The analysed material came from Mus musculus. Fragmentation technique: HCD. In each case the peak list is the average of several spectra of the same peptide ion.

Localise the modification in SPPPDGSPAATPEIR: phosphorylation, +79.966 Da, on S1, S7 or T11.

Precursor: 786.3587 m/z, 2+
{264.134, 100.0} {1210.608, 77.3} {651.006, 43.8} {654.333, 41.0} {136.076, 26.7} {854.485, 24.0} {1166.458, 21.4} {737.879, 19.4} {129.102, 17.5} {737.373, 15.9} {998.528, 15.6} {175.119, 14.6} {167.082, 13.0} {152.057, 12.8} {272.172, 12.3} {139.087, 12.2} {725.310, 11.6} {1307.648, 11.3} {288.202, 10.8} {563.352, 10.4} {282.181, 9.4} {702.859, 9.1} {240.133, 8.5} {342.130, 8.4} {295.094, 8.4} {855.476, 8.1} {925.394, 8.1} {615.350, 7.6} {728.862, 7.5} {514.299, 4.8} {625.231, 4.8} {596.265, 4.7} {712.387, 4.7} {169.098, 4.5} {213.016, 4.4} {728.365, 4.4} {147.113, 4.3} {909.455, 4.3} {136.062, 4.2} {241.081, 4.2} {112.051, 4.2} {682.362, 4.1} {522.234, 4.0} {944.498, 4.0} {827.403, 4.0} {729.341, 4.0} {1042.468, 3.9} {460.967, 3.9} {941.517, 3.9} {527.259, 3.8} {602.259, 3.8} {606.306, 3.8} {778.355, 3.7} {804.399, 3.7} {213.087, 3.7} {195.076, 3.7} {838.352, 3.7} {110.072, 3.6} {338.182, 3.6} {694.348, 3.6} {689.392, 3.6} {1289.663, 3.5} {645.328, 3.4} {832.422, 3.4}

S1 is the modified position, so the peptide reads S[Phospho]PPPDGSPAATPEIR. The ions y13++ at 654.333, y10+ at 998.528 and y12+ at 1210.608 fit S1 and not S7. S1 accounts for y13++ at 654.333, y8+ at 854.485 and y12+ at 1210.608, which T11 cannot do.

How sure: 0.99
Explained peaks:
b2-H3PO4+ 167.082
int PA 169.098
y1+ 175.119
int PD 213.087
int PAA 240.133
b3-H3PO4+ 264.134
y2+ 288.202
y4+ 514.299
y5+ 615.350
y13-H2O++ 645.328
y13++ 654.333
y14-NH3++ 694.348
y14++ 702.859
p-H3PO4++ 737.373
p-H3PO4++ M+1 737.879
y8+ 854.485
y8+ M+1 855.476
y9+ 941.517
y10+ 998.528
y12+ 1210.608
y13-H2O+ 1289.663
y13+ 1307.648